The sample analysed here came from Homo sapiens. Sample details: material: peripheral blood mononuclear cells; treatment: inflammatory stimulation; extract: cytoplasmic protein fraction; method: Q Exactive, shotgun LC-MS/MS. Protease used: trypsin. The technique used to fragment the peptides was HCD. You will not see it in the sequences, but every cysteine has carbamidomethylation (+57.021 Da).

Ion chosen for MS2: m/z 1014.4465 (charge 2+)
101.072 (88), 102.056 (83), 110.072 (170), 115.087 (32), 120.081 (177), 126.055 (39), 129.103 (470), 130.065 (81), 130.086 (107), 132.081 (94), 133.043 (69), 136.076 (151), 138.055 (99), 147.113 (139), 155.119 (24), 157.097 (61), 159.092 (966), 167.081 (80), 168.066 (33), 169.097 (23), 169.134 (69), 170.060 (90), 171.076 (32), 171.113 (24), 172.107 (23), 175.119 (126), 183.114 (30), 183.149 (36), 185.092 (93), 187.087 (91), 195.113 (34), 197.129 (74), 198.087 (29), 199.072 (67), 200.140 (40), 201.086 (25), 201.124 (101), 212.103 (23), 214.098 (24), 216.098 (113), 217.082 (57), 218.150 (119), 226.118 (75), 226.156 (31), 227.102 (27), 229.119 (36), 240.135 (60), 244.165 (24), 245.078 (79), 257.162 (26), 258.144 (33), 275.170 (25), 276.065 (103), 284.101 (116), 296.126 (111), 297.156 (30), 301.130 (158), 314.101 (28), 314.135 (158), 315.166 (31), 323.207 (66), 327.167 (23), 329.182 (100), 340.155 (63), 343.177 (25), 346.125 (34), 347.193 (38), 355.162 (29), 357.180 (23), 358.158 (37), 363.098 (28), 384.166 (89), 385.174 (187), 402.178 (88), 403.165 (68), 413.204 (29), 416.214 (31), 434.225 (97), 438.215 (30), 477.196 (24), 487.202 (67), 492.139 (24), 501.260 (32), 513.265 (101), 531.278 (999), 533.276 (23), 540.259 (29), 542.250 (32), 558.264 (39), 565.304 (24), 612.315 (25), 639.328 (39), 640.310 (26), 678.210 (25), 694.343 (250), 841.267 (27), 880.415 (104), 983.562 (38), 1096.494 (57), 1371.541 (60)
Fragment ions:
147.113  y1
218.150  y2
347.193  y3
434.225  y4
531.278  y5
694.343  y6
880.415  y7
1096.494  y9
1371.541  y11
157.097  b2
343.177  b3
558.264  b5
130.086  y1-NH3
200.140  y2-H2O
201.124  y2-NH3
329.182  y3-H2O
416.214  y4-H2O
513.265  y5-H2O
540.259  b5-H2O
639.328  b6-H2O
640.310  b6-NH3
129.103  a2
167.081  int PS-H2O
185.092  int PS
198.087  int NT-H2O
199.072  int SE-H2O
201.086  int EA
216.098  int NT
217.082  int SE
276.065  int CD
296.126  int PSE-H2O
297.156  int NTV-H2O
301.130  int WN
314.135  int PSE
315.166  int NTV
363.098  int CDS
384.166  int WNT-H2O
385.174  int PSEA
402.178  int WNT
477.196  int YPSE
492.139  int CDSE
102.056  immonium E
133.043  immonium C(cam)
136.076  immonium Y
159.092  immonium W
Call: GVWNTVCDSEWYPSEAK (high)
PTMs: only the fixed ones
Theoretical neutral mass: 2026.8731 Da
Error: +2.6 ppm
Bond coverage: 12 of 16
Protein: T-cell differentiation antigen CD6 (CD6, P30203)
Location: 284-300